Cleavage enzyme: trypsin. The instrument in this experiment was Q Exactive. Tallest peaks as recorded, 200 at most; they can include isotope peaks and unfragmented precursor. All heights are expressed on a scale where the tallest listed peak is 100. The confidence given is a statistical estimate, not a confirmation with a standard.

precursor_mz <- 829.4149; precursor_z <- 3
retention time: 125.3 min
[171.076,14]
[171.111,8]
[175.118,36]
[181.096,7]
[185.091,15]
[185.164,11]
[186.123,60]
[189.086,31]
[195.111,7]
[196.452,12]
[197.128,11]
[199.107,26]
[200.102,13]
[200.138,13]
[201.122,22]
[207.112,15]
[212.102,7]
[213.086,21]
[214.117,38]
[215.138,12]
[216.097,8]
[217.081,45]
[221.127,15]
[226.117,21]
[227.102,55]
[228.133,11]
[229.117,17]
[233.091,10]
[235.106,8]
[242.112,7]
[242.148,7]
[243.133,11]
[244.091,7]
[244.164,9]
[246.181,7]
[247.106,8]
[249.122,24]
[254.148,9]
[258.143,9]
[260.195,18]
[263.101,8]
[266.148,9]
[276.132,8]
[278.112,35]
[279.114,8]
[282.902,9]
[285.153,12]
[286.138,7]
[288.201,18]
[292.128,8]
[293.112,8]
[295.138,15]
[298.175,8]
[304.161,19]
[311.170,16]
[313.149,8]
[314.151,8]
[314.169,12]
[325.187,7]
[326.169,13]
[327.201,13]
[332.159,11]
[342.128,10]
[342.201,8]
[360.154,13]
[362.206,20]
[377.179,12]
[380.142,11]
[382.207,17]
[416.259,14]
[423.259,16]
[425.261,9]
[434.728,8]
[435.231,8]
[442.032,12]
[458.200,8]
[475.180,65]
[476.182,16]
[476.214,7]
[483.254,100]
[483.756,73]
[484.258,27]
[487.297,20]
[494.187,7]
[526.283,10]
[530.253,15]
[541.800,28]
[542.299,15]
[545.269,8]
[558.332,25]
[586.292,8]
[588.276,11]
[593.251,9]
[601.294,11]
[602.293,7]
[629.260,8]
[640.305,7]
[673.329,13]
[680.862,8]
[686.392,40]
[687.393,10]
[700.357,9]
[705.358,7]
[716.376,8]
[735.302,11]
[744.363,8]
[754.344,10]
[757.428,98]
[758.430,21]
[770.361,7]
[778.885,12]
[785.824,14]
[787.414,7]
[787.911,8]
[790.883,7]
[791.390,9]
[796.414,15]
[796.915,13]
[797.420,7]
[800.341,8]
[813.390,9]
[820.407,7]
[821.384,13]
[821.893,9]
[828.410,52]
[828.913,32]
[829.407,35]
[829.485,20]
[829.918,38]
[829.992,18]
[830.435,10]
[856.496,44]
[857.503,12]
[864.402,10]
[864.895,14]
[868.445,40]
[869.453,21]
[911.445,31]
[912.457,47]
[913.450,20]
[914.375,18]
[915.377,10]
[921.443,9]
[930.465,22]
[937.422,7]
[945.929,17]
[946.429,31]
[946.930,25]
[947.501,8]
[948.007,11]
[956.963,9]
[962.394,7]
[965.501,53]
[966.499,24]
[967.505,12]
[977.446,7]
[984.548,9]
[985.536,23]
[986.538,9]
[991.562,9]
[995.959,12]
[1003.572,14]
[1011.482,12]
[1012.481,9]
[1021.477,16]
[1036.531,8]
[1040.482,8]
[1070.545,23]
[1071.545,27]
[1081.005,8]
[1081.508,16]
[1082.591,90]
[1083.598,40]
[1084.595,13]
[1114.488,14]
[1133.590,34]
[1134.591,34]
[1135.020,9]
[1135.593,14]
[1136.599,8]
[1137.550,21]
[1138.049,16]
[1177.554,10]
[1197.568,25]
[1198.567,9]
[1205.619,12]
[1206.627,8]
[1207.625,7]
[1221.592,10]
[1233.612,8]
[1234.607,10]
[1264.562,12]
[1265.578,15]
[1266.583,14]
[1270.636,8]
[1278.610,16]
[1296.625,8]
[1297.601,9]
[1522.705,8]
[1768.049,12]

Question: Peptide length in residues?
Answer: Peptide length = 23 residues.

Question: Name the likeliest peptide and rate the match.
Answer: VGPQYQASVPDFDPEVAQAAQLR
Confidence in the match: 99%
Also possible: none

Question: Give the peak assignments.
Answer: {"175.118": "y1", "254.148": "b3", "258.143": "int. ASV", "288.201": "y2", "326.169": "int. PEV", "342.128": "int. DPE", "360.154": "int. PDF", "382.207": "b4", "416.259": "y3", "475.180": "int. PDFD", "476.182": "int. PDFD iso1", "487.297": "y4", "541.800": "y10++", "542.299": "y10++ iso1", "545.269": "b5", "558.332": "y5", "588.276": "int. PQYQA", "673.329": "b6", "686.392": "y6", "687.393": "y6 iso1", "744.363": "b7", "757.428": "y7", "758.430": "y7 iso1", "778.885": "y14++", "813.390": "b8-H2O", "829.407": "precursor+++", "856.496": "y8", "857.503": "y8 iso1", "912.457": "b9-H2O", "930.465": "b9", "985.536": "y9", "986.538": "y9 iso1", "1082.591": "y10", "1083.598": "y10 iso1", "1084.595": "y10 iso2"}
Probably mixed in: SEYNVYSTFQSHEPEFDYLK (3+), giving b2 217.081, y2 260.195, b3 380.142, y3 423.259, b4 494.187, b5 593.251, y7 911.445, y8 1040.482, y9 1177.554